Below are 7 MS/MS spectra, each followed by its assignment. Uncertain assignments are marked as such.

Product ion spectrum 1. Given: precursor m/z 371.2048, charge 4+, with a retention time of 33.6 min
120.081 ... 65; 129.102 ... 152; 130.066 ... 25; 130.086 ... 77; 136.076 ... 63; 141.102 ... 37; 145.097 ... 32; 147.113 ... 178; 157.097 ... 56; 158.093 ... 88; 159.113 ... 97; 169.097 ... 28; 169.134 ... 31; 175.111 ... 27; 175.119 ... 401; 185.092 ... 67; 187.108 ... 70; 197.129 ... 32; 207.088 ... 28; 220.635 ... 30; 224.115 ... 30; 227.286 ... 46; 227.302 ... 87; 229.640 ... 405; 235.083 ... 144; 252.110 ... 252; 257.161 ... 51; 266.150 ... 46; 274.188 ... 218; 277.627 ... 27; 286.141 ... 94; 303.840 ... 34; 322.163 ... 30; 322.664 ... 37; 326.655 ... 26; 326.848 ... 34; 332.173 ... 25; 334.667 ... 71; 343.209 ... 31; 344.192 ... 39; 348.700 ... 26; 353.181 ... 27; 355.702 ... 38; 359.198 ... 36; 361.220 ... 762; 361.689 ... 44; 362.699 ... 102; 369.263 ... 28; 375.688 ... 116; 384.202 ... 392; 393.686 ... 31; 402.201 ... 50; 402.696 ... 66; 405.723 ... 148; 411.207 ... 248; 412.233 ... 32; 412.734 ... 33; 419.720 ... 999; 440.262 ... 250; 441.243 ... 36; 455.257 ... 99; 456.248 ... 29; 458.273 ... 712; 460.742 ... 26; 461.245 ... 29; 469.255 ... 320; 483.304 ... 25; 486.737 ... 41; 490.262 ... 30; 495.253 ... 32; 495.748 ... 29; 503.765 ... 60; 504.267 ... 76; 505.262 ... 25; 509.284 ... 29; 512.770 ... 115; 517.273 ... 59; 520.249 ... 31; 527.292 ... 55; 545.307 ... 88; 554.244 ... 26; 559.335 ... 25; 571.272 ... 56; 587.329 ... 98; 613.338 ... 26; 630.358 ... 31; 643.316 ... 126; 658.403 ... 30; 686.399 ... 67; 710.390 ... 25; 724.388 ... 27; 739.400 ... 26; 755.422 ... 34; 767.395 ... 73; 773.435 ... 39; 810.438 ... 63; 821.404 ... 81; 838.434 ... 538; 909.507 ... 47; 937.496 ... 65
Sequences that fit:
* NHYRPVAVSPSVR (confidence 0.99)
Peak assignments: 136.076 -> imm. Y, 157.097 -> int. SP-CO, 158.093 -> y1-NH3, 159.113 -> int. VS-CO, 169.097 -> int. VS-H2O, 169.134 -> int. PV-CO, 175.119 -> y1, 185.092 -> int. SP, 187.108 -> int. VS, 197.129 -> int. PV, 220.635 -> y4-H2O^2, 224.115 -> a2, 229.640 -> y4^2, 235.083 -> b2-NH3, 252.110 -> b2, 257.161 -> y2-NH3, 274.188 -> y2, 277.627 -> b4-NH3^2, 286.141 -> b4^2, 334.667 -> b5^2, 343.209 -> y3-H2O, 344.192 -> y3-NH3, 361.220 -> y3, 375.688 -> b6-NH3^2, 384.202 -> b6^2, 411.207 -> b7-NH3^2, 419.720 -> b7^2, 440.262 -> y4-H2O, 441.243 -> y4-NH3, 458.273 -> y4, 460.742 -> b8-NH3^2, 461.245 -> b8-NH3^2 13C, 469.255 -> b8^2, 503.765 -> b9-H2O^2, 512.770 -> b9^2, 527.292 -> y5-H2O, 545.307 -> y5, 554.244 -> b4-NH3, 571.272 -> b4, 739.400 -> a6, 767.395 -> b6, 810.438 -> a7, 821.404 -> b7-NH3, 838.434 -> b7, 909.507 -> a8, 937.496 -> b8

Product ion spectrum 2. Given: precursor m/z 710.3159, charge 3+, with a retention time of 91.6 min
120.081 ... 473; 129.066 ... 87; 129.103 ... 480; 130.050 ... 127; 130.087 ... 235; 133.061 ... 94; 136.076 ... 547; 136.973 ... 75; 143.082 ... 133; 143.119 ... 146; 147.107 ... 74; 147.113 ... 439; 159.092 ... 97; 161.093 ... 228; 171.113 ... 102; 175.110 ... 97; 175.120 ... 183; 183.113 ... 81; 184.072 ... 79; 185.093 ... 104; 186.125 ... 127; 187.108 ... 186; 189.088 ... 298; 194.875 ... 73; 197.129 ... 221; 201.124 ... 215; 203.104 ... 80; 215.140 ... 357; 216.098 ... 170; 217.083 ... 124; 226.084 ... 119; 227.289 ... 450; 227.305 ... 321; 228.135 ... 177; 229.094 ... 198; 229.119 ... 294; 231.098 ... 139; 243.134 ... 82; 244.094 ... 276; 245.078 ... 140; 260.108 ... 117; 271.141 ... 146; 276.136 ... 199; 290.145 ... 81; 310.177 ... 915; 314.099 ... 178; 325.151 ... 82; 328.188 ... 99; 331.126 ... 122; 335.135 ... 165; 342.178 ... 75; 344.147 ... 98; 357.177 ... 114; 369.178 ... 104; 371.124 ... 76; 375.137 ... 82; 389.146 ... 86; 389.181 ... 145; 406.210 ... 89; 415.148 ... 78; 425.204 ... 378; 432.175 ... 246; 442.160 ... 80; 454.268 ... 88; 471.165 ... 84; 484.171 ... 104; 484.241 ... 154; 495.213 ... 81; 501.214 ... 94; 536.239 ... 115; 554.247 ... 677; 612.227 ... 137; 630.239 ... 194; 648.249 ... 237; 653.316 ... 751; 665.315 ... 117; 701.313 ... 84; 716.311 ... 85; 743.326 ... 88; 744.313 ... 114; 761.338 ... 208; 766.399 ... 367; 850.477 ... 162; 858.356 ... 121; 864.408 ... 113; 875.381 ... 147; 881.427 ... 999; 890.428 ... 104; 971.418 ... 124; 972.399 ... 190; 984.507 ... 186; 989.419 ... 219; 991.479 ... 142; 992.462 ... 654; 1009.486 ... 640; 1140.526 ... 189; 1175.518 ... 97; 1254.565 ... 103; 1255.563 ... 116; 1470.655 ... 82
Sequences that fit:
* TSQN(deam)SELNNMQDLVEDYK (confidence 0.70)
* TSQ(deam)NSELNNMQDLVEDYK (confidence 0.30)
Same sequence; the site is what is uncertain.
Peak assignments, taking the likeliest candidate: 129.103 -> y1-H2O, 130.087 -> y1-NH3, 136.076 -> imm. Y, 147.113 -> y1, 161.093 -> a2, 189.088 -> b2, 201.124 -> int. DL-CO, 215.140 -> int. EL-CO, 216.098 -> int. SQ, 217.083 -> int. SE, 228.135 -> int. LN, 229.094 -> int. NN, 229.119 -> int. DL, 243.134 -> int. EL, 244.094 -> int. QN(deam), 245.078 -> int. ED, 260.108 -> int. MQ, 310.177 -> y2, 328.188 -> int. DLV, 331.126 -> int. SQN(deam), 342.178 -> int. LNN, 344.147 -> int. VED, 357.177 -> int. ELN, 375.137 -> int. MQD, 415.148 -> b4-NH3, 425.204 -> y3, 432.175 -> b4, 536.239 -> y4-H2O, 554.247 -> y4, 630.239 -> b6-H2O, 648.249 -> b6, 653.316 -> y5, 743.326 -> b7-H2O, 744.313 -> b7-NH3, 761.338 -> b7, 766.399 -> y6, 858.356 -> b8-NH3, 864.408 -> y7-NH3, 875.381 -> b8, 881.427 -> y7, 971.418 -> b9-H2O, 972.399 -> b9-NH3, 989.419 -> b9, 991.479 -> y8-H2O, 992.462 -> y8-NH3, 1009.486 -> y8, 1140.526 -> y9, 1254.565 -> y10, 1255.563 -> y10 13C

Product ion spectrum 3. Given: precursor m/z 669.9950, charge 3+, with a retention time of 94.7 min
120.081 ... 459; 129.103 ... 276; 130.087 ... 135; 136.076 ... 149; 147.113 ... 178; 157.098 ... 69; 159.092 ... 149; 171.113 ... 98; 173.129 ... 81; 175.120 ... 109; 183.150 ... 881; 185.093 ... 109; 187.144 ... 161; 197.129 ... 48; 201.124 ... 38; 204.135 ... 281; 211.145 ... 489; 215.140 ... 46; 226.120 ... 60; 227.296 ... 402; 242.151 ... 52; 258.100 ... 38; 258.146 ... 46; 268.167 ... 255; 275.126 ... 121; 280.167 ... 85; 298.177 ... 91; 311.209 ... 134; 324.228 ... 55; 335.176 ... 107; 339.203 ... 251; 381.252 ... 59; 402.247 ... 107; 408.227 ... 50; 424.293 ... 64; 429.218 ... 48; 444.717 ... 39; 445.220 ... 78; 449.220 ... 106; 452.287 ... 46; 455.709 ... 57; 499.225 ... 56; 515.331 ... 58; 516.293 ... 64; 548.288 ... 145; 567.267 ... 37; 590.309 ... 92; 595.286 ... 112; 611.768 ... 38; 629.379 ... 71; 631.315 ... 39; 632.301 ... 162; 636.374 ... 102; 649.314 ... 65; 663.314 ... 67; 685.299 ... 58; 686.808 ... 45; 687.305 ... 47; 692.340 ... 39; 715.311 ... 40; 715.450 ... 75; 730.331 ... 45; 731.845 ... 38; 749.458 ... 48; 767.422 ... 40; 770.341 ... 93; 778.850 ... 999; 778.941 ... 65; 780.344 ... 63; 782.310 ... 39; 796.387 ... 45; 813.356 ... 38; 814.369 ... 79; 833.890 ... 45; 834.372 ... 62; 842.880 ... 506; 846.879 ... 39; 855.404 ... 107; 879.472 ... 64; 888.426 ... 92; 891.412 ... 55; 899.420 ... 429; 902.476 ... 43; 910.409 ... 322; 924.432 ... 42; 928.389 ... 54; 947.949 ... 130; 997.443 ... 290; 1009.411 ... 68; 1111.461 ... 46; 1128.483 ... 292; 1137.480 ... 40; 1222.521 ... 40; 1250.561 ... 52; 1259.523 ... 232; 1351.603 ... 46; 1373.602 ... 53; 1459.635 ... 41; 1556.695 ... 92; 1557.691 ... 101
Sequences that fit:
* LPLGAPSLMMSPQDVNMGK and a sodium ion in place of a proton (+21.982 Da), position not fixed by the fragments (confidence 0.90)
Peak assignments: 129.103 -> y1-H2O, 130.087 -> y1-NH3, 147.113 -> y1, 157.098 -> int. PS-CO, 171.113 -> int. LG, 173.129 -> int. SL-CO, 183.150 -> a2, 185.093 -> int. PS, 201.124 -> int. SL, 204.135 -> y2, 211.145 -> b2, 226.120 -> int. PQ, 242.151 -> int. LGA, 268.167 -> int. PLG, 280.167 -> int. PSL-H2O, 298.177 -> int. PSL, 324.228 -> b3, 335.176 -> y3, 339.203 -> int. PLGA, 381.252 -> b4, 424.293 -> a5, 429.218 -> int. PSLM, 449.220 -> y4, 452.287 -> b5, 455.709 -> y8^2, 499.225 -> y9^2, 548.288 -> y5, 632.301 -> y18^3, 636.374 -> b7, 685.299 -> y6, 686.808 -> y12^2, 687.305 -> y12^2 13C, 730.331 -> y13^2, 749.458 -> b8, 770.341 -> y14-NH3^2, 778.850 -> y14^2, 813.356 -> y7, 814.369 -> y15^2, 834.372 -> y16-NH3^2, 842.880 -> y16^2, 899.420 -> y17^2, 910.409 -> y8, 947.949 -> y18^2, 997.443 -> y9, 1111.461 -> y10-NH3, 1128.483 -> y10, 1259.523 -> y11, 1459.635 -> y13, 1556.695 -> y14, 1557.691 -> y14 13C

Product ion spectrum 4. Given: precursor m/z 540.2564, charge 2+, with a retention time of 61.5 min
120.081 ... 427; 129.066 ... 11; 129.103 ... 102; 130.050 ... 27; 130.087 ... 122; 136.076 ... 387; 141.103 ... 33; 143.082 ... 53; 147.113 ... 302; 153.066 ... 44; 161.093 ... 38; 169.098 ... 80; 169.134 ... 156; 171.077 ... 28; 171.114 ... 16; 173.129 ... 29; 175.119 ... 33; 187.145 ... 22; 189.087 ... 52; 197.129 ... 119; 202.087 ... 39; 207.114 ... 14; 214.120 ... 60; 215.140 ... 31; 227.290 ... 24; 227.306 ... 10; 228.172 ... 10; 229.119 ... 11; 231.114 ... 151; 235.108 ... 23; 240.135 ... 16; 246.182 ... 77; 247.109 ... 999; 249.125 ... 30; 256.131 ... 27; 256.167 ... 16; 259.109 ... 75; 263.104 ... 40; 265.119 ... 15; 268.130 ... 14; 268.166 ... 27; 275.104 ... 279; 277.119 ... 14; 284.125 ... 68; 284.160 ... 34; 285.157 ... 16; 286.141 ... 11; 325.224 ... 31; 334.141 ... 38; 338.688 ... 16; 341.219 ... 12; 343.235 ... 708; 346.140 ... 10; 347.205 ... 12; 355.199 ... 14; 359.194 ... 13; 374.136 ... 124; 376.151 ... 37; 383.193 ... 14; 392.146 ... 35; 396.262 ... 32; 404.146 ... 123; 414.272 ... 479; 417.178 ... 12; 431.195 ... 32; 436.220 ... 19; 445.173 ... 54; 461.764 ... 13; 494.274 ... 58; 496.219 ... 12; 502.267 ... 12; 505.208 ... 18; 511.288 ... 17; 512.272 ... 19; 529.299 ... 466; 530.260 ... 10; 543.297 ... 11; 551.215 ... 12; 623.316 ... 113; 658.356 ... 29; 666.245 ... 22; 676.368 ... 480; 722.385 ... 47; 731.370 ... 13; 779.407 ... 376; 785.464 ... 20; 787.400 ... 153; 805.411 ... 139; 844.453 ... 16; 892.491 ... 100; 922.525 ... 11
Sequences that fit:
* E(-h2o)YEFDAPVK (confidence 0.80)
* EYE(-h2o)FDAPVK (confidence 0.05)
Same sequence; the site is what is uncertain.
Peak assignments, taking the likeliest candidate: 120.081 -> imm. F, 129.103 -> y1-H2O, 130.087 -> y1-NH3, 136.076 -> imm. Y, 141.103 -> int. AP-CO, 147.113 -> y1, 169.098 -> int. AP, 169.134 -> int. PV-CO, 197.129 -> int. PV, 228.172 -> y2-H2O, 235.108 -> int. FD-CO, 246.182 -> y2, 247.109 -> a2, 249.125 -> int. EF-CO, 259.109 -> int. EF-H2O, 263.104 -> int. FD, 268.166 -> int. APV, 275.104 -> b2, 277.119 -> int. EF, 284.125 -> int. DAP, 325.224 -> y3-H2O, 334.141 -> int. FDA, 338.688 -> y6^2, 343.235 -> y3, 374.136 -> int. EFD-H2O, 376.151 -> a3, 383.193 -> int. DAPV, 392.146 -> int. EFD, 396.262 -> y4-H2O, 404.146 -> b3, 414.272 -> y4, 431.195 -> int. FDAP, 511.288 -> y5-H2O, 512.272 -> y5-NH3, 529.299 -> y5, 551.215 -> b4, 658.356 -> y6-H2O, 666.245 -> b5, 676.368 -> y6, 787.400 -> y7-H2O, 805.411 -> y7

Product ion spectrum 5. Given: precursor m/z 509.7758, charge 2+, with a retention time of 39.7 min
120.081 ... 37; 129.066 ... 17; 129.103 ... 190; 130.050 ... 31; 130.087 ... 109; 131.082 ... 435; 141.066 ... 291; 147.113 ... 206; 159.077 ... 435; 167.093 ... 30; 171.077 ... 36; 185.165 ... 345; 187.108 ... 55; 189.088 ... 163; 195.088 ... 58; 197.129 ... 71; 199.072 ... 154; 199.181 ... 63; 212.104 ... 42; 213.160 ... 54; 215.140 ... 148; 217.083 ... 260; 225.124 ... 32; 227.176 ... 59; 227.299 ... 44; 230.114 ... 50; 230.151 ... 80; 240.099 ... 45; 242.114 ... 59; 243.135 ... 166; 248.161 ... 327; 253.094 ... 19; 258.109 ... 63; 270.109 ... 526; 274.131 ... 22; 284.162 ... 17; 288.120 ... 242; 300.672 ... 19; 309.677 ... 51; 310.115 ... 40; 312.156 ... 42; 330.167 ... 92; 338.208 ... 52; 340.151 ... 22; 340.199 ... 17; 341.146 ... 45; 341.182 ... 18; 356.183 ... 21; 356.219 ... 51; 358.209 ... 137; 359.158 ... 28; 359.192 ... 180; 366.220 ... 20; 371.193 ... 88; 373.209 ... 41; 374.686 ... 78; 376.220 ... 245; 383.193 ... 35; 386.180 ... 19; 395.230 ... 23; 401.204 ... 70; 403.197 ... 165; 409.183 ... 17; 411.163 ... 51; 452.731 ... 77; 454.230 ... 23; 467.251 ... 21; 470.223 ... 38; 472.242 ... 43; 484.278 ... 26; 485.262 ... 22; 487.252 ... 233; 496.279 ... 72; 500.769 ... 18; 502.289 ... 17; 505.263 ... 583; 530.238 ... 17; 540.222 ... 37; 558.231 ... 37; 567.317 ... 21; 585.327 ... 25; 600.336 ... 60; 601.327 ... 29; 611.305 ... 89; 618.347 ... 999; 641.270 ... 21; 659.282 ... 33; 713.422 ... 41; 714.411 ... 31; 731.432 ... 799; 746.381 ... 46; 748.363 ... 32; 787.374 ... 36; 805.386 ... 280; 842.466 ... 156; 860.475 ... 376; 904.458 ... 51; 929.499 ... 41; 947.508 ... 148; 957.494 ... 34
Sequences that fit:
* ASQ(deam)LLEQTK (confidence 0.99)
Peak assignments: 129.103 -> y1-H2O, 130.087 -> y1-NH3, 131.082 -> a2, 141.066 -> b2-H2O, 147.113 -> y1, 159.077 -> b2, 189.088 -> int. SQ(deam)-CO, 199.072 -> int. SQ(deam)-H2O, 199.181 -> int. LL-CO, 212.104 -> int. QT-H2O, 215.140 -> int. Q(deam)L-CO, 217.083 -> int. SQ(deam), 227.176 -> int. LL, 230.114 -> int. QT, 230.151 -> y2-H2O, 240.099 -> int. EQ-H2O, 243.135 -> int. Q(deam)L, 248.161 -> y2, 258.109 -> int. EQ, 270.109 -> b3-H2O, 288.120 -> b3, 300.672 -> y5-H2O^2, 309.677 -> y5^2, 312.156 -> int. SQ(deam)L-H2O, 330.167 -> int. SQ(deam)L, 341.146 -> int. EQT-H2O, 356.219 -> int. Q(deam)LL, 358.209 -> y3-H2O, 359.158 -> int. EQT, 359.192 -> y3-NH3, 366.220 -> y6^2, 371.193 -> int. LEQ, 373.209 -> a4, 376.220 -> y3, 383.193 -> b4-H2O, 401.204 -> b4, 472.242 -> int. LEQT, 484.278 -> int. LLEQ, 485.262 -> int. Q(deam)LLE, 487.252 -> y4-H2O, 496.279 -> b5-H2O, 500.769 -> p-H2O^2, 505.263 -> y4, 600.336 -> y5-H2O, 601.327 -> y5-NH3, 618.347 -> y5, 713.422 -> y6-H2O, 714.411 -> y6-NH3, 731.432 -> y6, 842.466 -> y7-H2O, 860.475 -> y7, 929.499 -> y8-H2O, 947.508 -> y8

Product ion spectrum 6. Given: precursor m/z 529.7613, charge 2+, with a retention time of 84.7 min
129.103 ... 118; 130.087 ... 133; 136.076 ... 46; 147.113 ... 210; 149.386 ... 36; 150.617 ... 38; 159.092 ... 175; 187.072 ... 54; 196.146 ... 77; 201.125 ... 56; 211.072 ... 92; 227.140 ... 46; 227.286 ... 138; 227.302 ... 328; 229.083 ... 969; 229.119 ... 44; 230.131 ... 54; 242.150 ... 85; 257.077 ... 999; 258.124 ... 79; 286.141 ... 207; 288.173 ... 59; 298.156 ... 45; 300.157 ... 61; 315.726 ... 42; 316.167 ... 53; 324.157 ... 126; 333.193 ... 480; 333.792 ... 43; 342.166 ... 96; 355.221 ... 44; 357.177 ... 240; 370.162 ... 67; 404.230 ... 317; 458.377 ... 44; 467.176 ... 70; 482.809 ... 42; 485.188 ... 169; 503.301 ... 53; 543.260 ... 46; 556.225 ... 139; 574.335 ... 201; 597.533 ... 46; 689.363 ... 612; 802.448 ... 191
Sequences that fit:
* (+26)-DDIDAVAWK (confidence 0.90)
Peak assignments: 129.103 -> y1-H2O, 130.087 -> y1-NH3, 147.113 -> y1, 159.092 -> imm. W, 187.072 -> int. DA, 201.125 -> int. DI-CO, 229.083 -> a2, 229.119 -> int. DI, 230.131 -> int. AW-CO, 242.150 -> int. AVA, 257.077 -> b2, 258.124 -> int. AW, 286.141 -> int. DAV, 300.157 -> int. IDA, 316.167 -> y2-NH3, 333.193 -> y2, 342.166 -> a3, 357.177 -> int. DAVA, 370.162 -> b3, 404.230 -> y3, 467.176 -> b4-H2O, 485.188 -> b4, 503.301 -> y4, 556.225 -> b5, 574.335 -> y5, 689.363 -> y6, 802.448 -> y7

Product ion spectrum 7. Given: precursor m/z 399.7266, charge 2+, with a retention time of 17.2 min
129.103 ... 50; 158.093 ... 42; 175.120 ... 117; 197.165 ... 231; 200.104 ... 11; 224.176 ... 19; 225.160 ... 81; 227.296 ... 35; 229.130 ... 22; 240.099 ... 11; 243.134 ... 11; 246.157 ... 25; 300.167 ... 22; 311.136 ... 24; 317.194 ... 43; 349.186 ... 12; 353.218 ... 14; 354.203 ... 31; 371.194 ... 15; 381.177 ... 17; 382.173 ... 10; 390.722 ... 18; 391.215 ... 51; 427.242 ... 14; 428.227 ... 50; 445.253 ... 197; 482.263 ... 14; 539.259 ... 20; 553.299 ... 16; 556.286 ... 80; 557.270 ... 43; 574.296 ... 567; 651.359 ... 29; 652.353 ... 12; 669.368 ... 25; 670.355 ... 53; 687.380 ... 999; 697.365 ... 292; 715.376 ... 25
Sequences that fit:
* KIEE(-h2o)AAR (confidence 0.85)
Peak assignments: 158.093 -> y1-NH3, 175.120 -> y1, 224.176 -> b2-H2O, 225.160 -> b2-NH3, 229.130 -> y2-NH3, 246.157 -> y2, 300.167 -> y3-NH3, 317.194 -> y3, 353.218 -> b3-H2O, 354.203 -> b3-NH3, 390.722 -> p-H2O^2, 391.215 -> p-NH3^2, 428.227 -> y4, 482.263 -> b4, 539.259 -> y5-H2O, 553.299 -> b5, 557.270 -> y5, 670.355 -> y6

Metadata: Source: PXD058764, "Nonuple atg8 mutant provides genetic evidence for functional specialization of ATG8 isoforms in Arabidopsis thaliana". Sample origin: Arabidopsis thaliana. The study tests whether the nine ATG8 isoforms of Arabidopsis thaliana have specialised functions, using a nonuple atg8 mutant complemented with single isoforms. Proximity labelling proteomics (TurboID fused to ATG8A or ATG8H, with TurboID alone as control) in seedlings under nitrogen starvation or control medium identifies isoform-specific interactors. Sample details: strain: Col-0; material: seedlings, 7-day-old; extract: streptavidin pull-down of biotinylated proteins, on-bead trypsin digest. The digesting enzyme was trypsin. Fragment spectra were generated by HCD and measured on Orbitrap Exploris 480.